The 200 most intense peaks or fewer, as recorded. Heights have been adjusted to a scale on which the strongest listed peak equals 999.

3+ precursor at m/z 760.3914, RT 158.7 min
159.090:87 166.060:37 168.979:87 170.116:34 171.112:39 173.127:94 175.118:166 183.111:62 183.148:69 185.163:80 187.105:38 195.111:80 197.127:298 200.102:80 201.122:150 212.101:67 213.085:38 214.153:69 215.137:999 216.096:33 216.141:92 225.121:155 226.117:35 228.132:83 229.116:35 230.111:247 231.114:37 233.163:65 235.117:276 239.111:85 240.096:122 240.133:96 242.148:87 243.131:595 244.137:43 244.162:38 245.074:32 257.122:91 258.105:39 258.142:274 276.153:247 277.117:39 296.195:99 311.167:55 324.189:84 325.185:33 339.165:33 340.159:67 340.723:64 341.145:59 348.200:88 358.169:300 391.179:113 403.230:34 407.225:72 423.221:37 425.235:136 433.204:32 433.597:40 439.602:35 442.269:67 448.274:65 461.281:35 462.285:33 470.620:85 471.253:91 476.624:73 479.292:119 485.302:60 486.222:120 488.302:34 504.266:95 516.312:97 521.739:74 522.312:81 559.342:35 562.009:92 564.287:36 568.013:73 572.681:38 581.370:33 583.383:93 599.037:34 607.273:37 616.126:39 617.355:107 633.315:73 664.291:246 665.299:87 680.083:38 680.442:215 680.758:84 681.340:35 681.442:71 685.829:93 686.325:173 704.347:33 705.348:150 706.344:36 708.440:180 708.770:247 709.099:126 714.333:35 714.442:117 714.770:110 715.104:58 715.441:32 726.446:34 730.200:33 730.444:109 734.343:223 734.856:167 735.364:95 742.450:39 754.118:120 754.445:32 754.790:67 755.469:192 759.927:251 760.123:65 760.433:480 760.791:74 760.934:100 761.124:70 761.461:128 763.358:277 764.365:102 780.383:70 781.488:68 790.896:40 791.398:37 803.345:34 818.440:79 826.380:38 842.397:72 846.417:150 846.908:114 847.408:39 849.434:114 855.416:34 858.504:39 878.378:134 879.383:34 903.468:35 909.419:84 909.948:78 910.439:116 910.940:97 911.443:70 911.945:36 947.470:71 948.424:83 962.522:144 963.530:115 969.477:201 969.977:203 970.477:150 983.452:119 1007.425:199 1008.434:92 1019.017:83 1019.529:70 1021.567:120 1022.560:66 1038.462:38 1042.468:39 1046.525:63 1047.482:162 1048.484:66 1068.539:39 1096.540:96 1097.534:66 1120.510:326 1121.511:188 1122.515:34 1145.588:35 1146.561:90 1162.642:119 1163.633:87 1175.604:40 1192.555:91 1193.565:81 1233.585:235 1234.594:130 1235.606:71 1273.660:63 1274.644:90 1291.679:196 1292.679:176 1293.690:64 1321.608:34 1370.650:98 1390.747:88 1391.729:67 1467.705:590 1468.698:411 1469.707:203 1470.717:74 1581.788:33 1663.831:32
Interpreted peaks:
- y2, 276.15
- y3, 391.18
- y4, 504.27
- y5, 607.27
- y6, 664.29
- y7, 763.36
- y8, 878.38
- y9, 1007.43
- y10, 1120.51
- y11, 1233.59
- y12, 1370.65
- y12++, 685.83
- y13, 1467.71
- y14++, 790.90
- y17++, 969.48
- y18++, 1019.02
- b2, 243.13
- y2-H2O, 258.14
- y15-NH3++, 846.42
- y16-H2O++, 909.95
- y16-NH3++, 910.44
- b2-H2O, 225.12
- b3-H2O, 324.19
- b4-H2O, 425.24
- a2, 215.14
- internal TQQ-H2O, 340.16
- internal LPH, 348.20
- internal TQQ, 358.17
- internal LPHL, 461.28
- internal TQQL, 471.25
- internal PHLLED, 705.35
- a2 iso1, 216.14
- b2 iso1, 244.14
- y6 iso1, 665.30
- y7 iso1, 764.37
- y14++ iso1, 791.40
- y8 iso1, 879.38
- y16-NH3++ iso1, 910.94
- y16-NH3++ iso2, 911.44
- y16-NH3++ iso3, 911.95
- y17++ iso1, 969.98
- y17++ iso2, 970.48
- y9 iso1, 1008.43
- y10 iso1, 1121.51
- y10 iso2, 1122.52
- y11 iso1, 1234.59
- y11 iso2, 1235.61
- y13 iso1, 1468.70
- y13 iso2, 1469.71
- y13 iso3, 1470.72
Candidate sequences:
1. ELVTQQLPHLLEDVGCLDEK (0.99)
Mods: none | Formula: C99H163N25O34S | Mass error: +0.4 ppm | Intensity explained: 40% | Bonds covered: 15 of 19 | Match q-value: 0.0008 | Protein's organism: Macaca mulatta | Measured neutral mass: 2278.152 Da

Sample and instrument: Organisms in this study: Macaca mulatta and Rattus norvegicus. The sample: material: dorsolateral prefrontal cortex; time: 25.3 years of age; age group: aged; extract: heat-stable fraction, total lysate (unenriched). Digestion enzyme: trypsin. The instrument used was Q Exactive.